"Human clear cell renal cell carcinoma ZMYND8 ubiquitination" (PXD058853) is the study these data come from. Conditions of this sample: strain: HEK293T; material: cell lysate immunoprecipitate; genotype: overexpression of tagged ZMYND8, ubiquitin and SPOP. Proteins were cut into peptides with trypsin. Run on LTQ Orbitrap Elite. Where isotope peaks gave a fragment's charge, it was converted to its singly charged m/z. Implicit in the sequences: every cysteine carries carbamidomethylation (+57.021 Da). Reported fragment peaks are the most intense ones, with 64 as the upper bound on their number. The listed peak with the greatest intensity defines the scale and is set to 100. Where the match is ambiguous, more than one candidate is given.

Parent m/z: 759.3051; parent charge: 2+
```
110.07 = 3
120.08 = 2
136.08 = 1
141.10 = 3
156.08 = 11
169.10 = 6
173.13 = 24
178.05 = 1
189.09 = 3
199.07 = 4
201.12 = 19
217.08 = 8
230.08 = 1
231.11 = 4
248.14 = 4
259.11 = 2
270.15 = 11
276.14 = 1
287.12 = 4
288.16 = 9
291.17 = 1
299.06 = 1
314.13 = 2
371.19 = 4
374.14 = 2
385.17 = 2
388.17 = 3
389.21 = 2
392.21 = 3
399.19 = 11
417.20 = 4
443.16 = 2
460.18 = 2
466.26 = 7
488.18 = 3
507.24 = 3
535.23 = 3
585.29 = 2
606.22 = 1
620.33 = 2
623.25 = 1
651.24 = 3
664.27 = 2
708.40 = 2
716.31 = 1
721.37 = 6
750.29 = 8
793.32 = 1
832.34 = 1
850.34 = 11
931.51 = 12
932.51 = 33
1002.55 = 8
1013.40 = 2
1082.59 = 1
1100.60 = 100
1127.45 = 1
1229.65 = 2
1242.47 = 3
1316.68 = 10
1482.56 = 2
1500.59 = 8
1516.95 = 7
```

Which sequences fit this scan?
QFDNYGEEFTMH (confidence 0.99)

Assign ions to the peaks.
156.08: y1; 287.12: y2; 388.17: y3; 535.23: y4; 664.27: y5; 793.32: y6; 850.34: y7; 1013.40: y8; 1127.45: y9; 1242.47: y10; 276.14: b2; 832.34: y7-H2O; 259.11: b2-NH3; 374.14: b3-NH3; 488.18: b4-NH3; 651.24: b5-NH3; 248.14: a2; 750.29: p-H2O²⁺; 110.07: imm H; 120.08: imm F; 136.08: imm Y